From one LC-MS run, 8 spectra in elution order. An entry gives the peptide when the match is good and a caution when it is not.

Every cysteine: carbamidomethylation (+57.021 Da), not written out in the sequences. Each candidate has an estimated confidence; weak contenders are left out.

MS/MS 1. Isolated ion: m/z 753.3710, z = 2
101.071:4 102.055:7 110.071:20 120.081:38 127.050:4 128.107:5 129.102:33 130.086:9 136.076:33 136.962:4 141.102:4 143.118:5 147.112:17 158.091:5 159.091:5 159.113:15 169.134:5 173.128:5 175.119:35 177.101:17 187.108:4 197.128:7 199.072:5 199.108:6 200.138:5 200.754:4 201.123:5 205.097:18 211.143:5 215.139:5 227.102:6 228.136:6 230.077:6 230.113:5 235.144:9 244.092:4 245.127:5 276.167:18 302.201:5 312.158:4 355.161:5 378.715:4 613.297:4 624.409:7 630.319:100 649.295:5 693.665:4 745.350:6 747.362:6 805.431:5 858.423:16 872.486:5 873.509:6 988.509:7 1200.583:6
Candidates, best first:
#1 GFVDNIIDPQETR with an M+2 precursor [55%]
#2 GFVDN(+0.98)IIDPQETR with an M+1 precursor [30%]
Taxon: Phaeodactylum tricornutum
Matched peaks (top candidate):
101.071 4 Q immonium
102.055 7 E immonium
110.071 20 ?
120.081 38 F immonium
127.050 4 ?
128.107 5 ?
129.102 33 ?
130.086 9 ?
136.076 33 ?
136.962 4 ?
141.102 4 ?
143.118 5 ?
147.112 17 ?
158.091 5 y1-NH3
159.091 5 ?
159.113 15 ?
169.134 5 ?
173.128 5 ?
175.119 35 y1
177.101 17 a2
187.108 4 ?
197.128 7 ?
199.072 5 ?
199.108 6 ?
200.138 5 internal NI-CO
200.754 4 ?
201.123 5 ?
205.097 18 b2
211.143 5 ?
215.139 5 ?
227.102 6 ?
228.136 6 internal NI
230.077 6 internal DN
230.113 5 ?
235.144 9 ?
244.092 4 ?
245.127 5 ?
276.167 18 y2
302.201 5 ?
312.158 4 ?
355.161 5 internal PQE
378.715 4 ?
613.297 4 y5-NH3
624.409 7 ?
630.319 100 y5
649.295 5 ?
693.665 4 ?
745.350 6 y6
747.362 6 ?
805.431 5 ?
858.423 16 y7
872.486 5 ?
873.509 6 ?
988.509 7 ?
1200.583 6 y10

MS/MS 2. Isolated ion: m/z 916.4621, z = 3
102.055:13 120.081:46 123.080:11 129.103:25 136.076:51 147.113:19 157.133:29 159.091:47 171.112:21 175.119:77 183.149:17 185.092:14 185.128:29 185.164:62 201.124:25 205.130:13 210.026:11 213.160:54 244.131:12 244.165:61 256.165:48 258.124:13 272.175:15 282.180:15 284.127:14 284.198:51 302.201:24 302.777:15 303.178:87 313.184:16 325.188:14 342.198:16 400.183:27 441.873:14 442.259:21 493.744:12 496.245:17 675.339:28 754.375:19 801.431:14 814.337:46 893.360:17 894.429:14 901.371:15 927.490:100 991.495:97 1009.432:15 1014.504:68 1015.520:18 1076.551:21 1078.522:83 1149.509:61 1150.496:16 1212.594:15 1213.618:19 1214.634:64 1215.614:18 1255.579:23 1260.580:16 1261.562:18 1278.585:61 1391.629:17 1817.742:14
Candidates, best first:
#1 LVAASPSQGGGTGGDLVSLSPTEM(+15.99)LTQR with an M+2 precursor [90%]
Cleavages seen: 9 of 27; Taxon: Phaeodactylum tricornutum
Matched peaks:
102.055 13 E immonium
120.081 46 ?
123.080 11 ?
129.103 25 ?
136.076 51 ?
147.113 19 ?
157.133 29 ?
159.091 47 ?
171.112 21 ?
175.119 77 y1
183.149 17 ?
185.092 14 ?
185.128 29 ?
185.164 62 a2
201.124 25 ?
205.130 13 ?
210.026 11 ?
213.160 54 b2
244.131 12 ?
244.165 61 ?
256.165 48 ?
258.124 13 ?
272.175 15 ?
282.180 15 ?
284.127 14 ?
284.198 51 b3
302.201 24 ?
302.777 15 ?
303.178 87 y2
313.184 16 ?
325.188 14 ?
342.198 16 ?
400.183 27 internal SPSQ
441.873 14 ?
442.259 21 b5
493.744 12 ?
496.245 17 y8^2
675.339 28 ?
754.375 19 ?
801.431 14 ?
814.337 46 ?
893.360 17 ?
894.429 14 y7
901.371 15 ?
927.490 100 y8-CH4SO
991.495 97 y8
1009.432 15 ?
1014.504 68 ?
1015.520 18 ?
1076.551 21 ?
1078.522 83 y9
1149.509 61 ?
1150.496 16 ?
1212.594 15 ?
1213.618 19 ?
1214.634 64 y11-CH4SO
1215.614 18 ?
1255.579 23 b15
1260.580 16 ?
1261.562 18 ?
1278.585 61 ?
1391.629 17 ?
1817.742 14 ?

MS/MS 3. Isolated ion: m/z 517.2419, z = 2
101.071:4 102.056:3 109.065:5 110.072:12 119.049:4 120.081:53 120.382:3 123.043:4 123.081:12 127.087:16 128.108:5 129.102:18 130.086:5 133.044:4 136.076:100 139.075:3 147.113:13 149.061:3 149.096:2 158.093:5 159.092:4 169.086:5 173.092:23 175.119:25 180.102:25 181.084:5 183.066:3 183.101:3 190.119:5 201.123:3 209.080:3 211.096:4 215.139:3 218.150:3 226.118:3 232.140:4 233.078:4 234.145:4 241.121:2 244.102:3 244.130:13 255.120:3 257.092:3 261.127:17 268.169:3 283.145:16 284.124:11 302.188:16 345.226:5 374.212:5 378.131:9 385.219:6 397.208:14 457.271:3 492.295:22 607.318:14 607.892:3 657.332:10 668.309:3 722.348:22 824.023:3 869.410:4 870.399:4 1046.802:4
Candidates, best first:
#1 YFDDFLGR with an M+1 precursor [99%]
Cleavages seen: 7 of 7; Taxon: Phaeodactylum tricornutum
Matched peaks:
101.071 4 ?
102.056 3 ?
109.065 5 ?
110.072 12 ?
119.049 4 ?
120.081 53 F immonium
120.382 3 ?
123.043 4 ?
123.081 12 ?
127.087 16 ?
128.108 5 ?
129.102 18 ?
130.086 5 ?
133.044 4 ?
136.076 100 Y immonium
139.075 3 ?
147.113 13 ?
149.061 3 ?
149.096 2 ?
158.093 5 y1-NH3
159.092 4 ?
169.086 5 ?
173.092 23 ?
175.119 25 y1
180.102 25 ?
181.084 5 ?
183.066 3 ?
183.101 3 ?
190.119 5 ?
201.123 3 ?
209.080 3 ?
211.096 4 ?
215.139 3 ?
218.150 3 ?
226.118 3 ?
232.140 4 y2
233.078 4 ?
234.145 4 ?
241.121 2 ?
244.102 3 ?
244.130 13 ?
255.120 3 ?
257.092 3 ?
261.127 17 ?
268.169 3 ?
283.145 16 a2
284.124 11 ?
302.188 16 ?
345.226 5 y3
374.212 5 ?
378.131 9 internal FDD
385.219 6 ?
397.208 14 ?
457.271 3 ?
492.295 22 y4
607.318 14 y5
607.892 3 ?
657.332 10 ?
668.309 3 ?
722.348 22 y6
824.023 3 ?
869.410 4 y7
870.399 4 ?
1046.802 4 ?

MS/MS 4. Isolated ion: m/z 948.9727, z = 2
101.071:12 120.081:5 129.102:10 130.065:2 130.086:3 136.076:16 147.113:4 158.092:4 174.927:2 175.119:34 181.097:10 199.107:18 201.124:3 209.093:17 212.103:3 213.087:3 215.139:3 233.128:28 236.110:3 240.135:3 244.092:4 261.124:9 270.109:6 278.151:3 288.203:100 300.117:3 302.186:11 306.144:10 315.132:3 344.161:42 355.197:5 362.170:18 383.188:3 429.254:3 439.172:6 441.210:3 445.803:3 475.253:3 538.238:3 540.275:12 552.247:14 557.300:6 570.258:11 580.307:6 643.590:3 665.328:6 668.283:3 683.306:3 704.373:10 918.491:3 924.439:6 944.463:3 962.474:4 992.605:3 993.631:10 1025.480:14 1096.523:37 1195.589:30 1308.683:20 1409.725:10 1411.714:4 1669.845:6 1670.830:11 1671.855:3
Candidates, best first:
#1 EPPYTLVATTNEYEIR with an M+1 precursor [99%]
Cleavages seen: 10 of 15; Taxon: Phaeodactylum tricornutum
Matched peaks:
101.071 12 ?
120.081 5 ?
129.102 10 ?
130.065 2 ?
130.086 3 ?
136.076 16 Y immonium
147.113 4 ?
158.092 4 y1-NH3
174.927 2 ?
175.119 34 y1
181.097 10 ?
199.107 18 a2
201.124 3 ?
209.093 17 b2-H2O
212.103 3 ?
213.087 3 ?
215.139 3 internal TL
233.128 28 internal PY-CO
236.110 3 ?
240.135 3 ?
244.092 4 internal NE
261.124 9 internal PY
270.109 6 ?
278.151 3 ?
288.203 100 y2
300.117 3 ?
302.186 11 ?
306.144 10 b3-H2O
315.132 3 ?
344.161 42 internal PYT-H2O
355.197 5 ?
362.170 18 internal PYT
383.188 3 ?
429.254 3 ?
439.172 6 ?
441.210 3 ?
445.803 3 ?
475.253 3 internal PYTL
538.238 3 ?
540.275 12 ?
552.247 14 ?
557.300 6 ?
570.258 11 b5-H2O
580.307 6 y4
643.590 3 ?
665.328 6 ?
668.283 3 ?
683.306 3 ?
704.373 10 ?
918.491 3 ?
924.439 6 y7
944.463 3 ?
962.474 4 ?
992.605 3 ?
993.631 10 ?
1025.480 14 y8
1096.523 37 y9
1195.589 30 y10
1308.683 20 y11
1409.725 10 y12
1411.714 4 ?
1669.845 6 y14
1670.830 11 ?
1671.855 3 ?

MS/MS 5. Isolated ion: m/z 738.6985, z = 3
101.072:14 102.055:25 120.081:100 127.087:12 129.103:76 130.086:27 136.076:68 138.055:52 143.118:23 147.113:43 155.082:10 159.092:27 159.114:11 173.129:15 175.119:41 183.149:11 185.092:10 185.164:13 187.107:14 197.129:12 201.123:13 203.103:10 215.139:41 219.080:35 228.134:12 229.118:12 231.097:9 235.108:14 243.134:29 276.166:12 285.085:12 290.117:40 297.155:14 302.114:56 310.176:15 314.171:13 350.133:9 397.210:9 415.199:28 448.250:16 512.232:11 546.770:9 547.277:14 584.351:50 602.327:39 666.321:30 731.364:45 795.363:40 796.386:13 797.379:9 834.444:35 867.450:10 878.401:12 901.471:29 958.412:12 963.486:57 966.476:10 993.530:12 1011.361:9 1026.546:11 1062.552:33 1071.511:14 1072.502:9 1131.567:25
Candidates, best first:
#1 LEAYQLNSVTEGIEAM(+15.99)ATTR with an M+1 precursor [85%]
#2 something else [15%]
Cleavages seen: 7 of 19; Taxon: Phaeodactylum tricornutum
Matched peaks:
101.072 14 Q immonium
102.055 25 E immonium
120.081 100 ?
127.087 12 ?
129.103 76 ?
130.086 27 ?
136.076 68 Y immonium
138.055 52 ?
143.118 23 ?
147.113 43 ?
155.082 10 ?
159.092 27 ?
159.114 11 ?
173.129 15 ?
175.119 41 y1
183.149 11 ?
185.092 10 ?
185.164 13 ?
187.107 14 ?
197.129 12 ?
201.123 13 ?
203.103 10 ?
215.139 41 a2
219.080 35 ?
228.134 12 ?
229.118 12 ?
231.097 9 ?
235.108 14 ?
243.134 29 b2
276.166 12 y2
285.085 12 ?
290.117 40 ?
297.155 14 ?
302.114 56 ?
310.176 15 ?
314.171 13 b3
350.133 9 ?
397.210 9 ?
415.199 28 ?
448.250 16 y4
512.232 11 ?
546.770 9 ?
547.277 14 ?
584.351 50 ?
602.327 39 y6-CH4SO
666.321 30 y6
731.364 45 y7-CH4SO
795.363 40 y7
796.386 13 y15-NH3^2
797.379 9 ?
834.444 35 ?
867.450 10 ?
878.401 12 ?
901.471 29 y9-CH4SO
958.412 12 ?
963.486 57 ?
966.476 10 ?
993.530 12 ?
1011.361 9 ?
1026.546 11 ?
1062.552 33 ?
1071.511 14 ?
1072.502 9 ?
1131.567 25 y11-CH4SO

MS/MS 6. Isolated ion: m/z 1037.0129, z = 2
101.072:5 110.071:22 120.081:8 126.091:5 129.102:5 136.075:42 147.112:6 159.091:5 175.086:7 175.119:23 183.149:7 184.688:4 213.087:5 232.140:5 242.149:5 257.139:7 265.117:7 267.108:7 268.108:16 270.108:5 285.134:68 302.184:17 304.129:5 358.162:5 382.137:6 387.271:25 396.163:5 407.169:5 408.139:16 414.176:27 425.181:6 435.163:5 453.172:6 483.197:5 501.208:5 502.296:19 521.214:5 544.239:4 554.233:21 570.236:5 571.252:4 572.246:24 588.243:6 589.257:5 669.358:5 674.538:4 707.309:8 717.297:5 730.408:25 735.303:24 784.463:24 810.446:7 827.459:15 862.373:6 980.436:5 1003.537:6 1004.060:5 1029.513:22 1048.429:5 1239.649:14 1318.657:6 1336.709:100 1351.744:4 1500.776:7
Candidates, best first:
#1 FHESAYPPIPSDLDDLVR with an M+2 precursor [99%]
Cleavages seen: 11 of 17; Taxon: Phaeodactylum tricornutum
Matched peaks:
101.072 5 ?
110.071 22 H immonium
120.081 8 F immonium
126.091 5 ?
129.102 5 ?
136.075 42 Y immonium
147.112 6 ?
159.091 5 ?
175.086 7 ?
175.119 23 y1
183.149 7 ?
184.688 4 ?
213.087 5 ?
232.140 5 ?
242.149 5 ?
257.139 7 a2
265.117 7 ?
267.108 7 internal HE
268.108 16 ?
270.108 5 ?
285.134 68 b2
302.184 17 ?
304.129 5 ?
358.162 5 ?
382.137 6 ?
387.271 25 y3
396.163 5 b3-H2O
407.169 5 ?
408.139 16 ?
414.176 27 b3
425.181 6 ?
435.163 5 ?
453.172 6 ?
483.197 5 b4-H2O
501.208 5 b4
502.296 19 y4
521.214 5 ?
544.239 4 ?
554.233 21 b5-H2O
570.236 5 ?
571.252 4 ?
572.246 24 b5
588.243 6 ?
589.257 5 ?
669.358 5 ?
674.538 4 ?
707.309 8 a6
717.297 5 b6-H2O
730.408 25 y6
735.303 24 b6
784.463 24 ?
810.446 7 ?
827.459 15 ?
862.373 6 ?
980.436 5 ?
1003.537 6 ?
1004.060 5 ?
1029.513 22 y9
1048.429 5 ?
1239.649 14 y11
1318.657 6 ?
1336.709 100 y12
1351.744 4 ?
1500.776 7 ?

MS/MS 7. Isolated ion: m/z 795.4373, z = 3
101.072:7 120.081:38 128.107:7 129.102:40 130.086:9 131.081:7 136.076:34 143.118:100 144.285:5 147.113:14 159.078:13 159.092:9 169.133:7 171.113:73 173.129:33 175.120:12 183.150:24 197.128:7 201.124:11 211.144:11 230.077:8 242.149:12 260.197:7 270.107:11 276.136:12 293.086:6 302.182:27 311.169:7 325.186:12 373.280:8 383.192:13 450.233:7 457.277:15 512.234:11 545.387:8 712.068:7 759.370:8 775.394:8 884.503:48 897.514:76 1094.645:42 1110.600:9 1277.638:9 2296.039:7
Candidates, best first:
#1 GLASEASGVQLM(+15.99)KPIPGLDELLK with an M+2 precursor [90%]
Cleavages seen: 7 of 22; Taxon: Phaeodactylum tricornutum
Matched peaks:
101.072 7 Q immonium
120.081 38 ?
128.107 7 ?
129.102 40 y1-H2O
130.086 9 y1-NH3
131.081 7 ?
136.076 34 ?
143.118 100 a2
144.285 5 ?
147.113 14 y1
159.078 13 ?
159.092 9 ?
169.133 7 ?
171.113 73 b2
173.129 33 ?
175.120 12 ?
183.150 24 ?
197.128 7 ?
201.124 11 ?
211.144 11 ?
230.077 8 ?
242.149 12 b3
260.197 7 y2
270.107 11 ?
276.136 12 ?
293.086 6 ?
302.182 27 ?
311.169 7 b4-H2O
325.186 12 ?
373.280 8 y3
383.192 13 internal PGLD
450.233 7 ?
457.277 15 ?
512.234 11 internal PGLDE
545.387 8 ?
712.068 7 ?
759.370 8 ?
775.394 8 ?
884.503 48 y8
897.514 76 ?
1094.645 42 y10
1110.600 9 ?
1277.638 9 ?
2296.039 7 ?

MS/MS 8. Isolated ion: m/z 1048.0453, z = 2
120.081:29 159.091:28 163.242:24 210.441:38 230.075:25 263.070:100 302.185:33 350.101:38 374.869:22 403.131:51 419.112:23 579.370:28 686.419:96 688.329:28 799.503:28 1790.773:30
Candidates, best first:
#1 M(+15.99)DSALSSSDISALIGLQGALK with an M+2 precursor [60%]
#2 something else [40%]
Matched peaks:
120.081 29 ?
159.091 28 ?
163.242 24 ?
210.441 38 ?
230.075 25 ?
263.070 100 b2
302.185 33 ?
350.101 38 b3
374.869 22 ?
403.131 51 b4-H2O
419.112 23 ?
579.370 28 ?
686.419 96 y7
688.329 28 ?
799.503 28 y8
1790.773 30 ?

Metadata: This one is from Phaeodactylum tricornutum. The study provides a reference proteome of the model diatom Phaeodactylum tricornutum under nitrogen shortage. Cells were grown for 7 days in triplicate flasks in nitrogen-rich (10N10P) or nitrate-free (00N10P) artificial seawater medium, and proteomes were compared by label-free quantitative proteomics. Recorded for this sample: strain: Pt1 CCMP2561; material: cells; time: 7 days. Digested with trypsin. Which instrument and fragmentation? Q Exactive HF and HCD.